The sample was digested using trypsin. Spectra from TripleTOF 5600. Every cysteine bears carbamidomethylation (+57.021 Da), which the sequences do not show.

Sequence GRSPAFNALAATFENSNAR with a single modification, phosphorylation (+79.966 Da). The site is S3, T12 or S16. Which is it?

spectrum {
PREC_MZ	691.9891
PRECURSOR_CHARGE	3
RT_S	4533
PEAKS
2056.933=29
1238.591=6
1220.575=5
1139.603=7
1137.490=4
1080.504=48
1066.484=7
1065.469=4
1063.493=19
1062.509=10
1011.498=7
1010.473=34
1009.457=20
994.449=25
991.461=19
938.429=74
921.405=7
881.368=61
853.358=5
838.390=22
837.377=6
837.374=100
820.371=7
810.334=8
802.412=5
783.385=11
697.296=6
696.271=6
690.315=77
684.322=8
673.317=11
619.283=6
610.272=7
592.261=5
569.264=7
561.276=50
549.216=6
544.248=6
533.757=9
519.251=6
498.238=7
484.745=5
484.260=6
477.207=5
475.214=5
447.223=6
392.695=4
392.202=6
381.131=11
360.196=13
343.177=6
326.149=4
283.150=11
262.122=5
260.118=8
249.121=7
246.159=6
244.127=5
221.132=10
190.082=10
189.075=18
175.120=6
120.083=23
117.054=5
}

For b(8) at 881.368, y(8) at 938.429 and y(10) at 1080.504, S3 gives a match and placement on T12 gives none. The fragment evidence, y(6) at 690.315, b(8) at 881.368 and y(8) at 938.429, agrees with S3 but not with S16. So it is S3: GRS[Phospho]PAFNALAATFENSNAR.

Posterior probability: 99%
Marked peaks: 175.120 y(1) +R | 246.159 y(2) +A | 360.196 y(3) +N | 447.223 y(4) +S | 561.276 y(5) +N | 690.315 y(6) +E | 837.377 y(7) +F | 938.429 y(8) +T | 1009.457 y(9) +A | 1080.504 y(10) +A | 381.131 b(3) +GRS[Phospho] | 549.216 b(5) +PA | 810.334 b(7) +FN | 881.368 b(8) +A | 994.449 b(9) +L | 1065.469 b(10) +A | 619.283 b(12)++ +AT | 343.177 y(3)-NH3 | 544.248 y(5)-NH3 | 820.371 y(7)-NH3 | 921.405 y(8)-NH3 | 991.461 y(9)-H2O | 1062.509 y(10)-H2O | 1063.493 y(10)-NH3 | 283.150 b(3)-H3PO4 | 783.385 b(8)-H3PO4 | 392.202 b(8)-H3PO4++ | 484.260 b(10)-H3PO4++ | 1139.603 b(12)-H3PO4 | 684.322 b(13)-NH3++ | 244.127 AAT internal | 249.121 TF internal | 120.083 immonium F